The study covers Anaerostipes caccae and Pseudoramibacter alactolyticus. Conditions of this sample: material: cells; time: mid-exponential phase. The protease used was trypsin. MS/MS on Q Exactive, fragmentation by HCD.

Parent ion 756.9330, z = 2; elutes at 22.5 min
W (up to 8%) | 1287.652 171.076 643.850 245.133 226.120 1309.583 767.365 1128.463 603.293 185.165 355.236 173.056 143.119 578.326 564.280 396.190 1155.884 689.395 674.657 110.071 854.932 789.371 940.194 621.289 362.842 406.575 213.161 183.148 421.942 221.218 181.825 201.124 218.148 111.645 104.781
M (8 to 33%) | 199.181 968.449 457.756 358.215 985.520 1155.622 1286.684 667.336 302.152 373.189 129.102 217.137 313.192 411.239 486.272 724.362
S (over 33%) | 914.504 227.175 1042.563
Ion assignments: 129.102: y1-H2O | 199.181: a2 | 201.124: y2-NH3 | 217.137: int IM-CO | 218.148: y2 | 226.120: int GAP | 227.175: b2 | 245.133: int IM | 302.152: int MLG | 358.215: b3 | 373.189: int MLGA | 457.756: y10²⁺ | 486.272: y5-H2O | 578.326: y13²⁺ | 643.850: y14²⁺ | 689.395: y7 | 914.504: y10 | 1042.563: y12 | 1286.684: y14
Possible sequences:
- IIMLGAPGAGKGTQAK 90%
PTMs: none | Chemical formula: C66H117N19O19S | Matched intensity: 57% | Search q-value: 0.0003 | Protein: Adenylate kinase (adk, B0MGV8) | Observed mass: 1511.851 Da